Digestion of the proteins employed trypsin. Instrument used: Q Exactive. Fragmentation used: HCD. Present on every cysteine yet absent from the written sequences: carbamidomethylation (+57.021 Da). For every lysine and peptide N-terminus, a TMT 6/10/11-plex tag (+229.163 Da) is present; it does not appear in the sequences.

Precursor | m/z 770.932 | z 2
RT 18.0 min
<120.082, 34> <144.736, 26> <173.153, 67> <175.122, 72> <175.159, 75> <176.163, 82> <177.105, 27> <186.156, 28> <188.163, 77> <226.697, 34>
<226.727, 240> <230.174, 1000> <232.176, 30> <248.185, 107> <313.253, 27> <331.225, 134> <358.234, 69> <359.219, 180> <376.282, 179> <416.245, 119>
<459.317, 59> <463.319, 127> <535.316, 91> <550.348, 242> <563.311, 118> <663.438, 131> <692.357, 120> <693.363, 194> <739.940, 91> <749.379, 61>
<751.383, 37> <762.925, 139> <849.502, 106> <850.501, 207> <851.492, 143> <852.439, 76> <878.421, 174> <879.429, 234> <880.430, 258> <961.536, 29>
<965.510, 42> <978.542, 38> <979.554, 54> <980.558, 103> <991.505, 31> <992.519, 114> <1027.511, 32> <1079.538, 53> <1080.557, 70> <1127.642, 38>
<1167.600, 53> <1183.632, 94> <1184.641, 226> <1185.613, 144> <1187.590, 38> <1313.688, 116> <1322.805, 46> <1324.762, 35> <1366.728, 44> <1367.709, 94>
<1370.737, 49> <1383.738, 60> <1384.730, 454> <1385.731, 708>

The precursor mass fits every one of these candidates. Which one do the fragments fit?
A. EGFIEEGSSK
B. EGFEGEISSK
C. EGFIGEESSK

B.

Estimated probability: 99%
Peak annotations: 120.082 (imm(F)), 230.174 (tag ion), 331.225 (a1), 359.219 (b1), 376.282 (y1), 416.245 (b2), 463.319 (y2), 535.316 (a3), 550.348 (y3), 563.311 (b3), 663.438 (y4), 692.357 (b4), 749.379 (b5), 849.502 (y6), 878.421 (b6), 978.542 (y7), 991.505 (b7)